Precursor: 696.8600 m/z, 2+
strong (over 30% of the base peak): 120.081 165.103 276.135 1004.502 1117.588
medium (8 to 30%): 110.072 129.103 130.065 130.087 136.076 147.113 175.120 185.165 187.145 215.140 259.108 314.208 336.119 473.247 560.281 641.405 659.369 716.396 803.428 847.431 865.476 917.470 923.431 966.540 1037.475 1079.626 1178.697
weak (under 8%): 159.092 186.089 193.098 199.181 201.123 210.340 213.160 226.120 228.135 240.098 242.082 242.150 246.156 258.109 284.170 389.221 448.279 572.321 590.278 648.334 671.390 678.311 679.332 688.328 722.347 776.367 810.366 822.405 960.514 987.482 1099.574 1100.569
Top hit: FQLSNSGPNSTIK
Confidence in the match: 99%
PTMs: none | Theoretical neutral mass: 1391.7045 Da | Precursor error: +0.7 ppm | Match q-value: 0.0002 | Protein match: Extended synaptotagmin-2 (ESYT2, A0FGR8) | Protein's organism: Homo sapiens | Precursor neutral mass: 1391.705 Da | Stretches of unproven order: F1-Q2, P8-N9, S10-I12
Peak identities: imm(F) = 120.08, y1-H2O = 129.10, y1-NH3 = 130.09, y1 = 147.11, int(LS) = 201.12, int(QL) = 242.15, b2-NH3 = 259.11, b2 = 276.14, b3 = 389.22, y4 = 448.28, y6 = 659.37, y7 = 716.40, y8 = 803.43, y9 = 917.47, y10-NH3 = 987.48, y10 = 1004.50, y11-H2O = 1099.57, y11-NH3 = 1100.57, y11 = 1117.59
Probably mixed in: TIVITSHPGQIVK, 2+, precursor 696.91. Ions: b2 = 215.14, b3 = 314.21, y9 = 966.54, y10 = 1079.63, y11 = 1178.70

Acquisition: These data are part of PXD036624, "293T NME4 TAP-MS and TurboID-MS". The sample is from Homo sapiens. Cleavage enzyme: trypsin. Tandem mass spectra were obtained on Q Exactive HF by means of HCD fragmentation.